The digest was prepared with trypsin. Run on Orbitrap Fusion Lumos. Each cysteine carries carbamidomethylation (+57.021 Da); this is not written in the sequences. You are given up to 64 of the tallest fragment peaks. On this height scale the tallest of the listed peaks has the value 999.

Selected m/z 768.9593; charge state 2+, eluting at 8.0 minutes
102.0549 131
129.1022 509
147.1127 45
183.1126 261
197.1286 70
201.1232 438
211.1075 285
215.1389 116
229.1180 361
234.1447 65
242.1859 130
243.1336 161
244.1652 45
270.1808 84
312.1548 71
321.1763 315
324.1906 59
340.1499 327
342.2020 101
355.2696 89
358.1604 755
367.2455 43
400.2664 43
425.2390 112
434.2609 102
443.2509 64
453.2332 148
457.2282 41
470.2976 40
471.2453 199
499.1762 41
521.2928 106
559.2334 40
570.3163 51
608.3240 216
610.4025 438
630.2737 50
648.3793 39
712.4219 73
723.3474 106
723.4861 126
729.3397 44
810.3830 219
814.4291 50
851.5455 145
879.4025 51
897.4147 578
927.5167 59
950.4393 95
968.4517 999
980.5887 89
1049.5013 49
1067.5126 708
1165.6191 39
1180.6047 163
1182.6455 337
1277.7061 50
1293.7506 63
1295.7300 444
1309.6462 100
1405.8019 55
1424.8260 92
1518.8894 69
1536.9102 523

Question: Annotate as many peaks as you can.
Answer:
102.0549 → imm(E)
129.1022 → y1-H2O
147.1127 → y1
242.1859 → b2
244.1652 → y2
355.2696 → b3
367.2455 → int PLR
400.2664 → y3
470.2976 → b4
610.4025 → y5
712.4219 → y12²⁺
723.4861 → y6
814.4291 → b7
851.5455 → y7
927.5167 → b8
980.5887 → y8
1165.6191 → y10-NH3
1182.6455 → y10
1293.7506 → b11
1295.7300 → y11
1405.8019 → y12-H2O
1536.9102 → prec

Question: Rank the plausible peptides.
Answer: {"LKLDSEQLPLRPK": 0.99}